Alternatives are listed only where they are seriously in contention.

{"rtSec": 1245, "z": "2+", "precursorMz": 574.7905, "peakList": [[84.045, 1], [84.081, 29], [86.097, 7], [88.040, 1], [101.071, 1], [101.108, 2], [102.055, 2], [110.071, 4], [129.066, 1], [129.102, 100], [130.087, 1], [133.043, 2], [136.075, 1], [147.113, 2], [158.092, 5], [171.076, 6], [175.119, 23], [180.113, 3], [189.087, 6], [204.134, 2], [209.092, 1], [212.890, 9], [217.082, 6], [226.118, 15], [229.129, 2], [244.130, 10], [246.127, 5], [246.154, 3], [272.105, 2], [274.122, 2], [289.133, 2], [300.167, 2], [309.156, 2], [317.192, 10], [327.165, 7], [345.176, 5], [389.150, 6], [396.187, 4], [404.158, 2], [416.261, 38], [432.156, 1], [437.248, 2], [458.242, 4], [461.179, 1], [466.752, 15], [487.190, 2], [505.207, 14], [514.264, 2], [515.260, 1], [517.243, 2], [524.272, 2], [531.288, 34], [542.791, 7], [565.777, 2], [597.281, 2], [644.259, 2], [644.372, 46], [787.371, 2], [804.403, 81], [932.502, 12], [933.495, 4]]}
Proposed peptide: TDKC[Carbamidomethyl]IDVAAR (prob. 99%)
Molecular formula: C46H81N15O17S | Precursor mass error: +0.8 ppm | Share of listed intensity explained: 68% | Bond coverage: 8 of 9 | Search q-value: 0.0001 | Residues whose order the peaks leave open: T1-D2
Identified fragments:
mz,ion
84.08,immonium K-NH3
86.10,immonium L/I
88.04,immonium D
101.11,immonium K
133.04,immonium C(cam)
158.09,y1-NH3
175.12,y1
189.09,a2
217.08,b2
229.13,y2-NH3
244.13,int. DK
246.13,int. C[Carbamidomethyl]I-CO
246.15,y2
274.12,int. C[Carbamidomethyl]I
289.13,int. KC[Carbamidomethyl]
300.17,y3-NH3
317.19,y3
327.17,b3-H2O
345.18,b3
389.15,int. C[Carbamidomethyl]ID
404.16,int. DKC[Carbamidomethyl]
416.26,y4
458.24,y8-NH3^2
466.75,y8^2
505.21,b4
514.26,y5-NH3
515.26,y9-H2O^2
517.24,int. DKC[Carbamidomethyl]I
531.29,y5
644.37,y6
787.37,y7-NH3
804.40,y7
932.50,y8

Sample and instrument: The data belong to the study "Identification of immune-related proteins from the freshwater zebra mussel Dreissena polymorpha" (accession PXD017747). The analysed material came from Dreissena polymorpha. Protease: trypsin. Data were collected on Q Exactive HF.